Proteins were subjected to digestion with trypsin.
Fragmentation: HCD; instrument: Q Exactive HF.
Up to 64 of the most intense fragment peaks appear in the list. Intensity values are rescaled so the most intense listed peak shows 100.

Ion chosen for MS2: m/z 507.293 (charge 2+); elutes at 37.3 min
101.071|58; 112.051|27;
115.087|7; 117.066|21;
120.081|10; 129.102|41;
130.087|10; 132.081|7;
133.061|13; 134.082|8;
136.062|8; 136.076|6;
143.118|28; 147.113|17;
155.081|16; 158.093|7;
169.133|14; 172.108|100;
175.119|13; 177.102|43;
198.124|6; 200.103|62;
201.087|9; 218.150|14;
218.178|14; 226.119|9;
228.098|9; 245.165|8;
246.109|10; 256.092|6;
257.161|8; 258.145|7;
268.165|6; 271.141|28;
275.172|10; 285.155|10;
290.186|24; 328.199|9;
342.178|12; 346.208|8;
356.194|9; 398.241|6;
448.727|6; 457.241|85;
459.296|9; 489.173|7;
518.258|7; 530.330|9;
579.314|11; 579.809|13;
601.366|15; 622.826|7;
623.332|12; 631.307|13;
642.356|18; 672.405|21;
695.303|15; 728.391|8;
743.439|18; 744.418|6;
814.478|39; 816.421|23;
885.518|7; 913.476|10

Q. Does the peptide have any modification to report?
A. Yes, it carries carbamidomethylation on the N-terminus.

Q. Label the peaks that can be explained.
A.
  101.071 a1
  129.102 y1-H2O
  130.087 y1-NH3
  147.113 y1
  172.108 a2
  200.103 b2
  218.150 y2
  271.141 b3
  285.155 AAAA internal
  328.199 y3-H2O
  342.178 b4
  346.208 y3
  459.296 y4
  530.330 y5
  601.366 y6
  672.405 y7
  743.439 y8
  814.478 y9
  885.518 y10

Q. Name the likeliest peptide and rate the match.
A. [Carbamidomethyl]-AAAAAAALQAK
Confidence: 0.85
Alternatives: anything else, 0.15

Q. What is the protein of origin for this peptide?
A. Large ribosomal subunit protein uL4 (RPL4, P36578), residues 354 to 364.

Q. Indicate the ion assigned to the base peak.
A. The m/z 172.108 peak is a2, meaning the first 2 residues (AA), charge 1+, minus CO.